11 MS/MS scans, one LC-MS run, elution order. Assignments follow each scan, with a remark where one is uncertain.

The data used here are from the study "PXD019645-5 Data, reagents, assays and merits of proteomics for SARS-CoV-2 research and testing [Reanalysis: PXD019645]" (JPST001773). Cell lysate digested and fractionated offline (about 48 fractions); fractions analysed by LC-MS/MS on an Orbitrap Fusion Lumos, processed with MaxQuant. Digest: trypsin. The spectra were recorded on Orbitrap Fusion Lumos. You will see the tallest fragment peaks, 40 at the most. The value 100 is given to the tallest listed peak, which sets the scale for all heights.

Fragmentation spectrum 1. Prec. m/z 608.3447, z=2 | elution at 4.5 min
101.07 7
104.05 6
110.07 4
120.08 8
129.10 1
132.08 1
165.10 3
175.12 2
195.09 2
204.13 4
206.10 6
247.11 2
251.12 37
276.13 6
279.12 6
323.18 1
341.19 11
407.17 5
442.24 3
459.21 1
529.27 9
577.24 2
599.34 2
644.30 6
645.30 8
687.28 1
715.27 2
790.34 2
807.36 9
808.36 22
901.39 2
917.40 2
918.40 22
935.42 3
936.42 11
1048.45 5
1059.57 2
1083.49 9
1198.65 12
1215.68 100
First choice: RLNEAAVTVSR
Probability correct: 0.60
Other possibilities: -
Peak assignments: precursor+ (1215.68), precursor-H2O++ (599.34), y10+ (1059.57), y1+ (175.12)

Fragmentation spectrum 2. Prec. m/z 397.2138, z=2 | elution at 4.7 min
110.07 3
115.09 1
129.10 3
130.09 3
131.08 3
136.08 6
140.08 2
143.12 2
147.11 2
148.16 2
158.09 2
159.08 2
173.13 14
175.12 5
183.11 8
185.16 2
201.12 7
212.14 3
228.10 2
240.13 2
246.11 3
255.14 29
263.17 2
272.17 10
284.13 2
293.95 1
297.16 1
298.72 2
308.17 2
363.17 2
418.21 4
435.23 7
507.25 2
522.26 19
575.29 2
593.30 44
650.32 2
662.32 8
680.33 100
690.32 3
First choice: ISASYPR
Probability correct: 0.99
Other possibilities: -
Peak assignments: y6+ (680.33), y5+ (593.30), y2-NH3+ (255.14), a2+ (173.13), y2+ (272.17), y6-H2O+ (662.32), b2-H2O+ (183.11), y3+ (435.23), b2+ (201.12), imm Y (136.08), y1+ (175.12), y3-NH3+ (418.21), int(SAS) (246.11), int(SA-CO) (131.08), y5-H2O+ (575.29), int(SA) (159.08), int(SAS-H2O) (228.10), y1-NH3+ (158.09), y5++ (297.16)

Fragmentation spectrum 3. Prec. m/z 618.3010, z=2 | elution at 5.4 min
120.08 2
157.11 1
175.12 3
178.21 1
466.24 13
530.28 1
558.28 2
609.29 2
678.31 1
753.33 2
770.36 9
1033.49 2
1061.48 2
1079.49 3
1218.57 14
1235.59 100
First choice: RC[Carbamidomethyl]QLPDGSFR
Probability correct: 0.90
Other possibilities: -
Peak assignments: precursor+ (1235.59), y4+ (466.24), b6+ (770.36), y1+ (175.12), y9+ (1079.49), b6-NH3+ (753.33), b4+ (558.28), a9+ (1033.49), precursor-H2O++ (609.29), imm F (120.08), b9+ (1061.48), a4+ (530.28), y6+ (678.31), y1-H2O+ (157.11)

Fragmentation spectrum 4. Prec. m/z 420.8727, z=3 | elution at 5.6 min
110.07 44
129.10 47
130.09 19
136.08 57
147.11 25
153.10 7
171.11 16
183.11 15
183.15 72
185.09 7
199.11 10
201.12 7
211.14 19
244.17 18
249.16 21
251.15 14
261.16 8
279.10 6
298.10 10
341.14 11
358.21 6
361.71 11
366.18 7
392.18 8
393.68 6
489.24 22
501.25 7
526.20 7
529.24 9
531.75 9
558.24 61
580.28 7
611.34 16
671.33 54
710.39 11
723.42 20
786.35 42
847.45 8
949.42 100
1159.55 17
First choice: TPIYDLHC[Carbamidomethyl]NK
Probability correct: 0.99
Other possibilities: -
Peak assignments: y7+ (949.42), int(PI-CO) (183.15), y4+ (558.24), imm Y (136.08), y5+ (671.33), y1-H2O+ (129.10), imm H (110.07), y6+ (786.35), y1+ (147.11), int(PIYD) (489.24), y1-NH3+ (130.09), int(PI) (211.14), y9+ (1159.55), a2+ (171.11), int(LH) (251.15), b2+ (199.11), int(HC[Carbamidomethyl]) (298.10), y8++ (531.75), int(YDLH) (529.24), int(IYD) (392.18), y2+ (261.16), y9++ (580.28), int(DLH) (366.18), y6++ (393.68), int(YD) (279.10)

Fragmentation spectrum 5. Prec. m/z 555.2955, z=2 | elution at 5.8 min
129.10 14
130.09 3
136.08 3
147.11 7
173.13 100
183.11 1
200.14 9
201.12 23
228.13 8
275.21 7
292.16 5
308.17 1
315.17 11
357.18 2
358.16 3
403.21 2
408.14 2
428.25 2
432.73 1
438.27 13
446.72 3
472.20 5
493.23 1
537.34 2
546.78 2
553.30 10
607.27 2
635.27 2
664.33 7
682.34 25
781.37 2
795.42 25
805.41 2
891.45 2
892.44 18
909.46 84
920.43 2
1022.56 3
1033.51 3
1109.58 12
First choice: SLNLEDYKK
Probability correct: 0.99
Other possibilities: -
Peak assignments: a2+ (173.13), y7+ (909.46), y5+ (682.34), y6+ (795.42), b2+ (201.12), y7-NH3+ (892.44), y1-H2O+ (129.10), y3+ (438.27), precursor+ (1109.58), b3+ (315.17), y4+ (553.30), int(LN-CO) (200.14), int(LN) (228.13), y2+ (275.21), y5-H2O+ (664.33), y1+ (147.11), int(YK) (292.16), int(NLED) (472.20), y1-NH3+ (130.09), int(LED) (358.16), y7-NH3++ (446.72), imm Y (136.08), y8+ (1022.56), y7-H2O+ (891.45), precursor-NH3++ (546.78), b4+ (428.25), int(NLE) (357.18), int(EDY) (408.14), b2-H2O+ (183.11)

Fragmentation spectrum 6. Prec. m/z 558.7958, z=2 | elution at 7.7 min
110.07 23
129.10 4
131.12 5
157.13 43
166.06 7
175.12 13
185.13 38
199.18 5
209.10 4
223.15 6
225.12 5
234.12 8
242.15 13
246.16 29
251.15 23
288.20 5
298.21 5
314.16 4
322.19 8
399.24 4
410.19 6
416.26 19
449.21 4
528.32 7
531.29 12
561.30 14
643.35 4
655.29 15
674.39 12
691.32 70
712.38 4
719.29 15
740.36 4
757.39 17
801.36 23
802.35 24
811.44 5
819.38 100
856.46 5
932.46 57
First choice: ALIQC[Carbamidomethyl]DQLR
Probability correct: 0.99
Other possibilities: -
Peak assignments: y6+ (819.38), y5+ (691.32), y7+ (932.46), a2+ (157.13), b2+ (185.13), y6-NH3+ (802.35), y6-H2O+ (801.36), y3+ (416.26), y1+ (175.12), int(IQ) (242.15), y4+ (531.29), y6++ (410.19), y2+ (288.20), b3+ (298.21), y3-NH3+ (399.24)

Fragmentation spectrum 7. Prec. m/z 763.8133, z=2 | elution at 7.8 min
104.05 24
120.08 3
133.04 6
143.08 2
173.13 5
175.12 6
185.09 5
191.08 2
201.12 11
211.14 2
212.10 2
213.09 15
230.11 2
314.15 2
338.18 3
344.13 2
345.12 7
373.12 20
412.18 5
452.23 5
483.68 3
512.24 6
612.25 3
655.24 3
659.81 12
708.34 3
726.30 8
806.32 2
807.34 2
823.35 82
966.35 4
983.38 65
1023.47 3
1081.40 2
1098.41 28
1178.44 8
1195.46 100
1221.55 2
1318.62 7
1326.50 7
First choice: LSMPDC[Carbamidomethyl]PNC[Carbamidomethyl]NYR
Probability correct: 0.99
Other possibilities: -
Peak assignments: y9+ (1195.46), y6+ (823.35), y7+ (983.38), y8+ (1098.41), imm M (104.05), int(PDC[Carbamidomethyl]) (373.12), int(PD) (213.09), b2+ (201.12), y9-NH3+ (1178.44), y5+ (726.30), y10+ (1326.50), imm C(cam) (133.04), y1+ (175.12), a2+ (173.13), y3+ (452.23), int(PD-CO) (185.09), y6++ (412.18), y7-NH3+ (966.35), y2+ (338.18), y7-NH3++ (483.68), y4+ (612.25), y10-NH3++ (655.24), b3-H2O+ (314.15), y6-NH3+ (806.32), int(MPD) (344.13), int(PN) (212.10)

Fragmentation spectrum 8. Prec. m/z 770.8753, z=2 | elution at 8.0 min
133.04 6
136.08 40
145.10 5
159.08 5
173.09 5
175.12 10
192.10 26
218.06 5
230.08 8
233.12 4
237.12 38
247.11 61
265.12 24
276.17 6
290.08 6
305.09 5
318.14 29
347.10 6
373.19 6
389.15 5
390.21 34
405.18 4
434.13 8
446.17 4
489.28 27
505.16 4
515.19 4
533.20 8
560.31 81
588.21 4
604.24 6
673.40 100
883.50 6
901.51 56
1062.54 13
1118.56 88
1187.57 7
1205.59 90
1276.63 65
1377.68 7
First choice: YTASGC[Carbamidomethyl]EVIAVNTR
Probability correct: 0.99
Other possibilities: -
Peak assignments: y6+ (673.40), y11+ (1205.59), y10+ (1118.56), y5+ (560.31), y12+ (1276.63), b2-H2O+ (247.11), y8+ (901.51), imm Y (136.08), a2+ (237.12), y3+ (390.21), b3-H2O+ (318.14), y4+ (489.28), b2+ (265.12), y1+ (175.12), int(SGC[Carbamidomethyl]E) (434.13), y13+ (1377.68), y11-H2O+ (1187.57), y2+ (276.17), int(C[Carbamidomethyl]E) (290.08), int(GC[Carbamidomethyl]E) (347.10), y8-H2O+ (883.50), imm C(cam) (133.04), int(GC[Carbamidomethyl]) (218.06), int(SGC[Carbamidomethyl]) (305.09), int(TA) (173.09), int(C[Carbamidomethyl]EV) (389.15), int(AS) (159.08), int(TA-CO) (145.10), int(GC[Carbamidomethyl]EV) (446.17), b4-H2O+ (405.18)

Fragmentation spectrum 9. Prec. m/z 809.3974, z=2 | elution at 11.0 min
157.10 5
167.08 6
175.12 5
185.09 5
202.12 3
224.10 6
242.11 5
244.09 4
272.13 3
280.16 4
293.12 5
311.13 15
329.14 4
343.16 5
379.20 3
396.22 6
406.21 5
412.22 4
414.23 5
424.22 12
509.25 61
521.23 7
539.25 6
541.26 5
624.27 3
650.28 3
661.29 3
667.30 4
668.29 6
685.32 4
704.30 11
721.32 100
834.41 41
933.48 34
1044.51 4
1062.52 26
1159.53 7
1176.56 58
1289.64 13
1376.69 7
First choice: SGPSLNEVIPDGYNR
Probability correct: 0.98
Other possibilities: -
Peak assignments: y6+ (721.32), y4+ (509.25), y10+ (1176.56), y7+ (834.41), y8+ (933.48), y9+ (1062.52), b4-H2O+ (311.13), y11+ (1289.64), b5-H2O+ (424.22), y6-NH3+ (704.30), y12+ (1376.69), y10-NH3+ (1159.53), b7-NH3+ (668.29), b6-NH3+ (539.25), int(PS-H2O) (167.08), b3-H2O+ (224.10), int(PS) (185.09), y1+ (175.12), int(NEV) (343.16), int(PS-CO) (157.10), b3+ (242.11), int(PSLNE) (541.26), b4+ (329.14), int(PSLN) (412.22), y9-H2O+ (1044.51), b7-H2O+ (667.30), b7+ (685.32), int(NE) (244.09), y2-NH3+ (272.13), y5+ (624.27)

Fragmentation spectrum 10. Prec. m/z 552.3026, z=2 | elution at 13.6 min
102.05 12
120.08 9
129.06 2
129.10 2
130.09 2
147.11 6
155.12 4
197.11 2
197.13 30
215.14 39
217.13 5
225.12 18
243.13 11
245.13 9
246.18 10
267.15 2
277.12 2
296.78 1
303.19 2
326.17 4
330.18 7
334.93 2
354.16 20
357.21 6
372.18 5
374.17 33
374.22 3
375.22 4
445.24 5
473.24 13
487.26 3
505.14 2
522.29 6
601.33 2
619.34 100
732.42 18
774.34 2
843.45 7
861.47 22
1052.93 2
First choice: ELELPFEVK
Probability correct: 0.99
Other possibilities: -
Peak assignments: y5+ (619.34), a2+ (215.14), int(PFE) (374.17), y7+ (861.47), b3-H2O+ (354.16), b2-H2O+ (225.12), y6+ (732.42), int(PFEV) (473.24), a1+ (102.05), b2+ (243.13), y2+ (246.18), int(PF) (245.13), imm F (120.08), y7-H2O+ (843.45), y4+ (522.29), y3-H2O+ (357.21), y1+ (147.11), b3+ (372.18), int(PF-CO) (217.13), y3+ (375.22), int(ELPF) (487.26), y1-NH3+ (130.09), y1-H2O+ (129.10), y5-H2O+ (601.33)

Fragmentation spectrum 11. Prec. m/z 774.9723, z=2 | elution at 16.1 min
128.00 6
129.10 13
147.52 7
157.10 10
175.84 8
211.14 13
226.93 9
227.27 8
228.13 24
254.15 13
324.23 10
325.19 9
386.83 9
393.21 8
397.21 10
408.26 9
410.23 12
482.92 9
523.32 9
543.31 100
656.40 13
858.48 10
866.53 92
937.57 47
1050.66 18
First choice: GVAASLLAPLLPEGIK
Probability correct: 0.90
Other possibilities: -
Peak assignments: y5+ (543.31), y8+ (866.53), y9+ (937.57), b3+ (228.13), y10+ (1050.66), y6+ (656.40), int(PL) (211.14), a2+ (129.10), int(PLL) (324.23), b2+ (157.10), int(LPEG) (397.21)